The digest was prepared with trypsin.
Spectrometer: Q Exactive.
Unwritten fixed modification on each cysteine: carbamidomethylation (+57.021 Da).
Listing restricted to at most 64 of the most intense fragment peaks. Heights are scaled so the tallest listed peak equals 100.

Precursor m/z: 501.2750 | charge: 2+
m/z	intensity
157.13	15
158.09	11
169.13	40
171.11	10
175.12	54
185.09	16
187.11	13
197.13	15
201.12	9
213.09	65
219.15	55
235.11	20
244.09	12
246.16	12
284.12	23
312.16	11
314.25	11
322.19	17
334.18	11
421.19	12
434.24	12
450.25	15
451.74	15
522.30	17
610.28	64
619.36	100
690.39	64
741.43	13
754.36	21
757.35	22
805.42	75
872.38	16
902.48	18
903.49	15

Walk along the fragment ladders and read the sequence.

The precursor sits at m/z 501.2750 with charge 2+, so the neutral mass is 1000.535 Da.

y ladder from the C-terminus, baseline water + proton = 19.018:
y1 175.12: +156.10 = R
y? 522.30: +347.18 = residues left unassigned
y? 619.36: +97.06 = P
y? 690.39: +71.03 = A
y? 805.42: +115.03 = D
y? 902.48: +97.06 = P
Last y -> MH+ (whole peptide): 99.06 = V

We read the b series from the N-terminus, starting from a proton (1.007):
b2 197.13: +196.12 = a gap (could be P + V, in either order)
b3 312.16: +115.03 = D

From these steps alone: VPDAP[gap 347.18]R.

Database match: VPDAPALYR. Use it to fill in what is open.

347.18: ALY, 347.185 by calculation
The peptide's calculated mass is 1000.534 Da.

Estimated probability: 99%
Peaks accounted for: [(175.12, "y(1)"), (522.30, "y(4)"), (619.36, "y(5)"), (690.39, "y(6)"), (805.42, "y(7)"), (902.48, "y(8)"), (451.74, "y(8)++"), (197.13, "b(2)"), (312.16, "b(3)"), (158.09, "y(1)-NH3"), (434.24, "y(3)-NH3"), (169.13, "a(2)"), (185.09, "int PD-CO"), (213.09, "int PD"), (284.12, "int PDA")]